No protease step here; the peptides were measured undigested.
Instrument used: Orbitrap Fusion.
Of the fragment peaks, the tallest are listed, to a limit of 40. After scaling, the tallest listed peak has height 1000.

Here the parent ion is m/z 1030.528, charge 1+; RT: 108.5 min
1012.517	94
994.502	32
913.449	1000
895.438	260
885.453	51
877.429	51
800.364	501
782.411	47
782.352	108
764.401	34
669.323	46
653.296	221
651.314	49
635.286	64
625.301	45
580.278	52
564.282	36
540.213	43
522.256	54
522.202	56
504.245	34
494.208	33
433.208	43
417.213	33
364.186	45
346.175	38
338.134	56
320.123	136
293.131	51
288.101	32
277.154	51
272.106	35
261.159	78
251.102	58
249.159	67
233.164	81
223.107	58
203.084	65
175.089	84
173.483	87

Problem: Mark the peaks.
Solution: 203.084 b_2 +AM, 540.213 b_5 +SSY, 653.296 b_6 +L, 800.364 b_7 +F, 913.449 b_8 +I, 522.202 b_5-H2O, 635.286 b_6-H2O, 782.352 b_7-H2O, 895.438 b_8-H2O, 175.089 a_2, 625.301 a_6, 885.453 a_8, 1012.517 precursor-H2O, 223.107 internal SY-CO, 233.164 internal LF-CO, 249.159 internal YL-CO, 251.102 internal SY, 261.159 internal LF, 277.154 internal YL, 320.123 internal SSY-H2O, 338.134 internal SSY, 346.175 internal SYL-H2O, 364.186 internal SYL

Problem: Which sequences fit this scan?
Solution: AMSSYLFIV (confidence 0.99)